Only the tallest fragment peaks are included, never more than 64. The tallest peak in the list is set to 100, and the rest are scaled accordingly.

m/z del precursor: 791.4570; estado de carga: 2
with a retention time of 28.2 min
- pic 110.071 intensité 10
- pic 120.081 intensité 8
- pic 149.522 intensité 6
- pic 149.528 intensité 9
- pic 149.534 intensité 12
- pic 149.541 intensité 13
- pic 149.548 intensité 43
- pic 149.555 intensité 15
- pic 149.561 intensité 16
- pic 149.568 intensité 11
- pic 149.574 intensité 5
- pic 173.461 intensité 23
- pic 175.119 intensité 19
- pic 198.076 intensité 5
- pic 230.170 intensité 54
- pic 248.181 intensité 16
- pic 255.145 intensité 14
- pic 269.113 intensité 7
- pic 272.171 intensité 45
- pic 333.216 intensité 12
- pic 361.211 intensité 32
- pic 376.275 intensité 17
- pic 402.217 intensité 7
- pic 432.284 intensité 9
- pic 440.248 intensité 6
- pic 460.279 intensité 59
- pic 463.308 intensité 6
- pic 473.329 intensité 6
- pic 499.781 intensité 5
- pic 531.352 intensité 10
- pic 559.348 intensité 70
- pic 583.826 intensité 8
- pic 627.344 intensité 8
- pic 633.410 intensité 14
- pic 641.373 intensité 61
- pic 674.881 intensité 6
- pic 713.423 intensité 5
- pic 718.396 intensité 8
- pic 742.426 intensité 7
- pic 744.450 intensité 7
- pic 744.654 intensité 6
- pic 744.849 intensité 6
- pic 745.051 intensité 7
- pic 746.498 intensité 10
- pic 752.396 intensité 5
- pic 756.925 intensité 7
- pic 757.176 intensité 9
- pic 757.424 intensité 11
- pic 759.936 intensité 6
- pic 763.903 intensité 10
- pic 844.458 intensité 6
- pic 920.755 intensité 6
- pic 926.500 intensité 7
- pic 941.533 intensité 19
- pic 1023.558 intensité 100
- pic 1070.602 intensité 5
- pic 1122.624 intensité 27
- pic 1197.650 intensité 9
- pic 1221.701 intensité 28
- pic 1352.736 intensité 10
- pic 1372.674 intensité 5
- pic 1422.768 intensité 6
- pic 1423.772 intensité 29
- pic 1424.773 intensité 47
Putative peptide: (+229.16)-MVVPGLDGAQIPR
Chance of being right: 0.99
Modified residues: a TMT 6/10/11-plex tag on the N-terminus; Calculated mass: 1580.8911 Da; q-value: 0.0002; Precursor neutral mass: 1580.899 Da; Residues the ladder does not order: L6-D7, G8-Q10
Labelled peaks:
| m/z | ion |
|---|---|
| 1023.558 | y(10) |
| 559.348 | b(3) |
| 641.373 | y(6) |
| 460.279 | b(2) |
| 230.170 | whole tag |
| 272.171 | y(2) |
| 361.211 | b(1) |
| 1221.701 | y(12) |
| 1122.624 | y(11) |
| 175.119 | y(1) |
| 941.533 | b(7) |
| 255.145 | y(2)-NH3 |
| 333.216 | a(1) |
| 531.352 | a(3) |
| 432.284 | a(2) |
| 1197.650 | b(10) |
| 926.500 | y(9) |
| 713.423 | b(5) |

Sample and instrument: The sample was prepared from Homo sapiens. The sample: material: sperm from semen; clinical group: normal. Cleavage enzyme: trypsin. Instrument: Orbitrap Fusion (fragmentation by HCD).